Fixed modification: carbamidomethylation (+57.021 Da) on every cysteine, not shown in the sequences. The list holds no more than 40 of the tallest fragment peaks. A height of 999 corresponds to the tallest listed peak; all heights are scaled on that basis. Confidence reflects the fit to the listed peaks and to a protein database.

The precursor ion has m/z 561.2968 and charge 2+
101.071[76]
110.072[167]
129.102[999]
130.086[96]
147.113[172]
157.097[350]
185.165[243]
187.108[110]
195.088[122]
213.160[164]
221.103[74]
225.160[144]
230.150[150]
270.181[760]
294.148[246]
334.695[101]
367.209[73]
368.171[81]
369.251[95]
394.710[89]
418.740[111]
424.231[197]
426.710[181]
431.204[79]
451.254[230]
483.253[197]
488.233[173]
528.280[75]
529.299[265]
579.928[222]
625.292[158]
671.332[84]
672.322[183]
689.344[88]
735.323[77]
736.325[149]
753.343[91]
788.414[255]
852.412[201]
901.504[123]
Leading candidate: GVIVQHGHM[Oxidation]K (0.99)
Mods: oxidation on M9
Formula: C48H80N16O13S
Theoretical neutral mass: 1120.5811 Da
Mass error: -1.9 ppm
Explained intensity: 83%
Bond coverage: 8 of 9
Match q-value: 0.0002
Protein: Alpha-2-macroglobulin (LOC106580921, A0A1S3NRT6)
Residues whose order the peaks leave open: G1-V2
Assignments:
m/z 129.102: a2
m/z 270.181: b3
m/z 157.097: b2
m/z 529.299: p-CH4SO^2+
m/z 788.414: y7-CH4SO
m/z 294.148: y2
m/z 185.165: int(VI-CO)
m/z 451.254: y8-CH4SO^2+
m/z 852.412: y7
m/z 424.231: y4-CH4SO
m/z 483.253: y8^2+
m/z 426.710: y7^2+
m/z 488.233: y4
m/z 147.113: y1
m/z 110.072: imm(H)
m/z 213.160: int(VI)
m/z 625.292: y5
m/z 230.150: y2-CH4SO
m/z 736.325: y6-NH3
m/z 901.504: y8-CH4SO
m/z 195.088: int(HG)
m/z 130.086: y1-NH3
m/z 369.251: b4
m/z 753.343: y6
m/z 394.710: y7-CH4SO^2+
m/z 689.344: y6-CH4SO
m/z 431.204: y3
m/z 101.071: imm(Q)
m/z 367.209: y3-CH4SO

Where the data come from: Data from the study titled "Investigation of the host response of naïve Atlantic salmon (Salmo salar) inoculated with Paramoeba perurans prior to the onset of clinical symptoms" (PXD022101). Organism(s): Salmo salar. Serum diluted in Tris/SDS buffer, reduced with DTT, FASP clean-up, iodoacetamide alkylation, trypsin digestion, C18 StageTip desalting; 60 min C18 nanoLC gradient, Q Exactive data-dependent top-12 HCD, label-free. Recorded for this sample: material: blood serum. Cleavage enzyme: trypsin. The peptide ions were fragmented by HCD; the mass spectrometer was Q Exactive.